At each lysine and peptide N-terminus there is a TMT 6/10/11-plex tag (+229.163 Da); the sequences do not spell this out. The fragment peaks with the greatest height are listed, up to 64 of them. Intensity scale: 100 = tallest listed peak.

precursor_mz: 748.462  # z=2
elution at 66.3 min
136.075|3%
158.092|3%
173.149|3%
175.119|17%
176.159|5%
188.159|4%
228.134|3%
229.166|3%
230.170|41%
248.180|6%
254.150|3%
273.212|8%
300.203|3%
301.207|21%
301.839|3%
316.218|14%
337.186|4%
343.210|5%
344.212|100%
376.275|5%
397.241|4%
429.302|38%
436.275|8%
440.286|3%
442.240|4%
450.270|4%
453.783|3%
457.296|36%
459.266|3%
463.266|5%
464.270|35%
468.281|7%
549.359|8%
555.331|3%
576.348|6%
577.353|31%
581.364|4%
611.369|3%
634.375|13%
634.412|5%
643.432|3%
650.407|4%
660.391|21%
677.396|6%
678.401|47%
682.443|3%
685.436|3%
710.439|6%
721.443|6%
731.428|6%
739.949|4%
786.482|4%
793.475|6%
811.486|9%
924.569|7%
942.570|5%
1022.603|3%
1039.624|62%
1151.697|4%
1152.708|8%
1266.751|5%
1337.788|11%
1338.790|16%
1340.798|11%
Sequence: NIPGVTLINVAR - 99%
Modifications: only the fixed ones | Chemical formula: C64[13C]4H119N18[15N]O18 | Calculated monoisotopic mass: 1494.9085 Da | Explained intensity: 55% | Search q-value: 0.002 | Protein match: Large ribosomal subunit protein uL4 (RPL4, A0A0H4PJQ9) | Residues: 222-233 | Precursor neutral mass: 1494.909 Da
Matched peaks:
175.119 y1+
459.266 y4+
685.436 y6+
786.482 y7+
942.570 y9+
1039.624 y10+
1152.708 y11+
344.212 b1+
457.296 b2+
611.369 b4+
710.439 b5+
811.486 b6+
924.569 b7+
1151.697 b9+
158.092 y1-NH3+
442.240 y4-NH3+
1022.603 y10-NH3+
793.475 b6-H2O+
316.218 a1+
429.302 a2+
682.443 a5+
739.949 parent-NH3++
228.134 internal-IN
254.150 internal-PGV
440.286 internal-LINV
468.281 internal-PGVTL
581.364 internal-PGVTLI
230.170 tag ion

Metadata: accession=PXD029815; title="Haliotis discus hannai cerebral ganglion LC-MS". The biological material was derived from Haliotis discus hannai. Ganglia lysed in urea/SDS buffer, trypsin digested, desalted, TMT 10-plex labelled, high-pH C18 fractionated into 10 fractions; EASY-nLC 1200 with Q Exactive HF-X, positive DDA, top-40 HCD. The sample: run type: fraction series; material: cerebral ganglion; time of day: 00:00 (group D) and 12:00 (group L) mixed in TMT set. Proteolysis: trypsin. Fragmentation technique: HCD.